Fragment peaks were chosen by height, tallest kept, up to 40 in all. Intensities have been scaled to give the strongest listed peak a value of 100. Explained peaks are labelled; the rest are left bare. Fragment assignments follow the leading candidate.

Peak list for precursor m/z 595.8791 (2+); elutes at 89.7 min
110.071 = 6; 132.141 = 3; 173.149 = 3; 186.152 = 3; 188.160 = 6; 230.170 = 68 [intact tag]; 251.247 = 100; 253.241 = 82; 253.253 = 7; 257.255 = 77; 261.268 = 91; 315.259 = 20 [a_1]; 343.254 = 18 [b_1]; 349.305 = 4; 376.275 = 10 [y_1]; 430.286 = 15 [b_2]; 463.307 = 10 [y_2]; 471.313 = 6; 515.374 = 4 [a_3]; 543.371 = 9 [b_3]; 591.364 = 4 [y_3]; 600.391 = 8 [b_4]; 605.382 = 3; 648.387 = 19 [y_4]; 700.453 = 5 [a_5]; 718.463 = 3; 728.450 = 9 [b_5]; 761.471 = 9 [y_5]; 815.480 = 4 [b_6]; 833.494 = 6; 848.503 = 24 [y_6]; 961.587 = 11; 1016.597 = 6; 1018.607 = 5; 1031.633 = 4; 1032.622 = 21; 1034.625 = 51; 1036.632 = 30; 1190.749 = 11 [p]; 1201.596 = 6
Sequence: (tmt)-LSLGQSK(tmt)
Estimated confidence: 99%
Alternative assignments: none
Chemical formula: C47[13C]8H97N11[15N]2O15; Calculated monoisotopic mass: 1189.7436 Da; Precursor error: +0.0 ppm; Intensity explained: 32%; Bond coverage: 6 of 6

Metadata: The analysed material came from Mytilus galloprovincialis. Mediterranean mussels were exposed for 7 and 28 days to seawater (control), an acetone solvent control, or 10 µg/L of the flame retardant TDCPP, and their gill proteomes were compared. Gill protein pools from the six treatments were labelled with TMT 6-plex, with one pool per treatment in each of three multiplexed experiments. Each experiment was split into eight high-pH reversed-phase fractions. The protease here was trypsin. The instrument used was LTQ Orbitrap Elite.